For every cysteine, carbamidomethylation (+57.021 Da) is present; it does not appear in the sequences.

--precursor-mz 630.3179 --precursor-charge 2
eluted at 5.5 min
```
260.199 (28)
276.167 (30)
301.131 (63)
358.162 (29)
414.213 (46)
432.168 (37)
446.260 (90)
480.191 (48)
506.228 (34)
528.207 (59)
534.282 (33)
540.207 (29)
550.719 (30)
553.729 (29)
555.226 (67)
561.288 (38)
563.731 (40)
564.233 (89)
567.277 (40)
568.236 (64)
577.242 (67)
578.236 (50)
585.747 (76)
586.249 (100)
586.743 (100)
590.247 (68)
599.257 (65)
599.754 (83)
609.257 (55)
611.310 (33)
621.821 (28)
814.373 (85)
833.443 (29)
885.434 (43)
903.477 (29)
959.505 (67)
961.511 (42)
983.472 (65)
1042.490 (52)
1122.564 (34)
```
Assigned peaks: 446.260 (y4), 561.288 (y5 +D), 959.505 (y9), 1122.564 (y10 +Y), 301.131 (b2 +HY), 414.213 (b3 +I), 814.373 (b7), 1042.490 (b9 +VE)
Sequences that fit: {"HYIDGIDVEAK": 0.99}
Modifications: none
Calculated mass: 1258.6194 Da
Precursor mass error: +1.5 ppm
Share of listed intensity explained: 23%
Bonds covered: 6 of 10
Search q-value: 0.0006
Protein match: DUF4340 domain-containing protein (Cthe_2709, A3DIX9)
Position in protein: 377-387
Order taken from the database: D4-I6, V8-E9, A10-K11

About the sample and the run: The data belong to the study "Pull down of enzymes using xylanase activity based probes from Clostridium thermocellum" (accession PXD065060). In terms of species, the sample is from Acetivibrio thermocellus DSM 2360. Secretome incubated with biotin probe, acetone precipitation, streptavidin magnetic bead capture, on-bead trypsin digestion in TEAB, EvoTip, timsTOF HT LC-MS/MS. Experimental condition: strain: DSM 2360; material: secretome; medium: MTC medium with cellobiose. The peptides result from digestion with trypsin. The peptides were measured on timsTOF HT.